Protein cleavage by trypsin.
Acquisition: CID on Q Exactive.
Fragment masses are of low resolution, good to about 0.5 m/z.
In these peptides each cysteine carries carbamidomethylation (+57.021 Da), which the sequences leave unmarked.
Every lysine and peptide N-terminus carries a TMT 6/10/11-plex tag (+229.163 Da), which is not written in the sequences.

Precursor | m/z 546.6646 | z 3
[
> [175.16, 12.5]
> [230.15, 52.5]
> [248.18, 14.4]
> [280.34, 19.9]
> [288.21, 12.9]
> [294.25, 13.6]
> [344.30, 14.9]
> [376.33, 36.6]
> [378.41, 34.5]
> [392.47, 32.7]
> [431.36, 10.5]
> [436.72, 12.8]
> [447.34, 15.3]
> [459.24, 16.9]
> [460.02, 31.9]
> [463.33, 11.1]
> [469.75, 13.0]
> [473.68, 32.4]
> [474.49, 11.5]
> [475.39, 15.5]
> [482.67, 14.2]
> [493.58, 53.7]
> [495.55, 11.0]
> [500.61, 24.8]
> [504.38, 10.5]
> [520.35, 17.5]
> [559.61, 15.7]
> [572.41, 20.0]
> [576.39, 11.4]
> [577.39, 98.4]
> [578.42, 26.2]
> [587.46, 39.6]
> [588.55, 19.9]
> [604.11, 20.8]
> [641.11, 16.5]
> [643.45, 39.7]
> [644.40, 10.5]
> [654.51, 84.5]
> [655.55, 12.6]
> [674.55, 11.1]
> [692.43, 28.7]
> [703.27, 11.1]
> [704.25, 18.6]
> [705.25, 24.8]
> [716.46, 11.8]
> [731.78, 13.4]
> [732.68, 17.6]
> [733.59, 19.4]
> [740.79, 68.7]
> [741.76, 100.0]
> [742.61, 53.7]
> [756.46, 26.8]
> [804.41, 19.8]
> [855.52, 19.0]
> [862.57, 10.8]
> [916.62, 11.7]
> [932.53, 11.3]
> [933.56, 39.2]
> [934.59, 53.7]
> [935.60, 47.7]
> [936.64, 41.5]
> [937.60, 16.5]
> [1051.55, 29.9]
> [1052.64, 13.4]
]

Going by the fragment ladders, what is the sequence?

The precursor m/z of 546.6646 at charge 3+ translates to a neutral mass of 1636.972 Da.

y ladder, read from the C-terminal end, beginning with water plus a proton (19.018):
y1 376.33: +357.31 = K(+229.16)
y2 463.33: +87.00 = S
y3 520.35: +57.02 = G
y4 577.39: +57.04 = G
y5 692.43: +115.04 = D
y6 855.52: +163.09 = Y
y8 1051.55: +196.03 = a gap that fits P + V (order open)
From the last y ion to the intact peptide (MH+): 586.43 = K(+229.16) with the terminal +229.16

Combined: K(196.03 Da)YDGGSK. These steps give only the mass of each gap.

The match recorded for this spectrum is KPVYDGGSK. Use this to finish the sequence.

PV weighs 196.121, for the gap of 196.03.
The peptide's calculated mass is 1636.976 Da.

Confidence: secure
Fragment annotation:
294.25,b1^2
376.33,y1
392.47,b3^2
463.33,y2
473.68,b4^2
520.35,y3
577.39,y4
578.42,y4 13C
587.46,b1
692.43,y5
855.52,y6
1051.55,y8
1052.64,y8 13C